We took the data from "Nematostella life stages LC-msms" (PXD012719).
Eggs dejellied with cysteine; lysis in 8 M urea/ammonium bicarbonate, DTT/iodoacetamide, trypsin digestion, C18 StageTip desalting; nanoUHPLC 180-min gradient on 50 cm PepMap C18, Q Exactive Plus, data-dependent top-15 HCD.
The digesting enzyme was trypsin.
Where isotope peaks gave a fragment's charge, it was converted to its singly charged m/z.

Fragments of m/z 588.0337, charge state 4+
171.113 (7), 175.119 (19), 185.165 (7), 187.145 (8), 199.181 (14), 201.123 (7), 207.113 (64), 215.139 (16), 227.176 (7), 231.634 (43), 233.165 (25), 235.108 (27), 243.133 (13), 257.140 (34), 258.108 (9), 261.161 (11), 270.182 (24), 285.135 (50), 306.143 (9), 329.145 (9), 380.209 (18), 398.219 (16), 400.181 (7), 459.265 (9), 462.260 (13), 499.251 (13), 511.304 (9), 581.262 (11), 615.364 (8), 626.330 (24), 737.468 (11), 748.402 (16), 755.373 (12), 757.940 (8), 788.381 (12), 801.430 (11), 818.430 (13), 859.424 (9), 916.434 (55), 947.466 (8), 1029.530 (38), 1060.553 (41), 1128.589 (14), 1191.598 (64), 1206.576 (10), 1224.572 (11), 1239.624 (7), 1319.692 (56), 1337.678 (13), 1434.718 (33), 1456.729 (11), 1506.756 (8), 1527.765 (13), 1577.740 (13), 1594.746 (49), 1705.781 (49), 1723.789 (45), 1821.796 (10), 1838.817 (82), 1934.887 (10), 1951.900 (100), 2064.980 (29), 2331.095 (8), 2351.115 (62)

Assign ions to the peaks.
[(175.12, "y1"), (462.26, "y3"), (231.63, "y3^2+"), (818.43, "y6"), (947.47, "y7"), (1060.55, "y8"), (1191.60, "y9"), (1319.69, "y10"), (1434.72, "y11"), (1594.75, "y12"), (1723.79, "y13"), (1838.82, "y14"), (1951.90, "y15"), (2064.98, "y16"), (285.14, "b2"), (398.22, "b3"), (511.30, "b4"), (626.33, "b5"), (755.37, "b6"), (1705.78, "y13-H2O"), (1821.80, "y14-NH3"), (1934.89, "y15-NH3"), (380.21, "b3-H2O"), (257.14, "a2"), (199.18, "int IL-CO"), (215.14, "int LE-CO"), (227.18, "int IL"), (233.17, "int FI-CO"), (243.13, "int LE"), (258.11, "int EQ"), (261.16, "int FI")]

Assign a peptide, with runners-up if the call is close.
- HFILDEC[+57.0215]DKMLEQLDMRR 99%

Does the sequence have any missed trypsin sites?
Count: 2. Location: after K9 and R17.